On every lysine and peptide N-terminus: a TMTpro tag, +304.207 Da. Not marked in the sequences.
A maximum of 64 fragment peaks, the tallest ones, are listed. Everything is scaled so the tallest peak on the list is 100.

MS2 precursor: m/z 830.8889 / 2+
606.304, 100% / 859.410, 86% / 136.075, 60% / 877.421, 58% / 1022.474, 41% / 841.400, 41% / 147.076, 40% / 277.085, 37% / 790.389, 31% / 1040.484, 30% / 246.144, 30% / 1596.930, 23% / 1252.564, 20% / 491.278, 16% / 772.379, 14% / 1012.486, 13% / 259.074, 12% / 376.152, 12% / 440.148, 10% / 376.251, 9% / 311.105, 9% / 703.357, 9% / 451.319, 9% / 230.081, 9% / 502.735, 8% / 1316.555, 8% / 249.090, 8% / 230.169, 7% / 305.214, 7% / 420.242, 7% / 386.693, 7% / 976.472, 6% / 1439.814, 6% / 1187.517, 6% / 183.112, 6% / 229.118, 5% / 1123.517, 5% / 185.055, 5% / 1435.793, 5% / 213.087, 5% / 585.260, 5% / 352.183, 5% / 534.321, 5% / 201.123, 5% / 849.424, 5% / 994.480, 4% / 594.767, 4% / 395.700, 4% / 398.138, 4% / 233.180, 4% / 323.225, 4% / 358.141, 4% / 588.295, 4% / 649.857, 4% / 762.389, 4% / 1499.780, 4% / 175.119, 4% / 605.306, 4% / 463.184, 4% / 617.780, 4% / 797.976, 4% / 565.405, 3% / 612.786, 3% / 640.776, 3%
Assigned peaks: y1 = 147.076, y2 = 246.144, b1 = 376.251, b2 = 491.278, b3 = 606.304, b4 = 703.357, b5 = 790.389, b6 = 877.421, b7 = 1040.484, b8 = 1187.517, b9 = 1316.555, y2-17 = 229.118, b3-18 = 588.295, b5-18 = 772.379, b6-18 = 859.410, b7-18 = 1022.474, b8-64 = 1123.517, b9-64 = 1252.564, a5 = 762.389, a6 = 849.424, a7 = 1012.486, internal DP = 213.087, internal M[+15.9949]E-28 = 249.090, internal M[+15.9949]E-18 = 259.074, internal M[+15.9949]E = 277.085, internal YM[+15.9949] = 311.105, internal M[+15.9949]EV-18 = 358.141, internal M[+15.9949]EV = 376.152, internal SYM[+15.9949] = 398.138, internal YM[+15.9949]E = 440.148, Y immonium = 136.075, tag ion = 305.214
Best match: ADDPSSYM[+15.9949]EVVQ
Certainty: very high
Calculated monoisotopic mass: 1659.7623 Da | Matched intensity: 77% | Measured neutral mass: 1659.763 Da | Peptide ends: one end was not made by the enzyme | Residues the ladder does not order: none

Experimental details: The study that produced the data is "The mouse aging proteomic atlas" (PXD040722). The sample was sourced from Mus musculus. Conditions of this sample: strain: C57BL/6J; genotype: wild type; mixed in run: ages 6, 15, 24 and 30 months. Digested with trypsin. Tandem mass spectra were obtained on Orbitrap Fusion Lumos.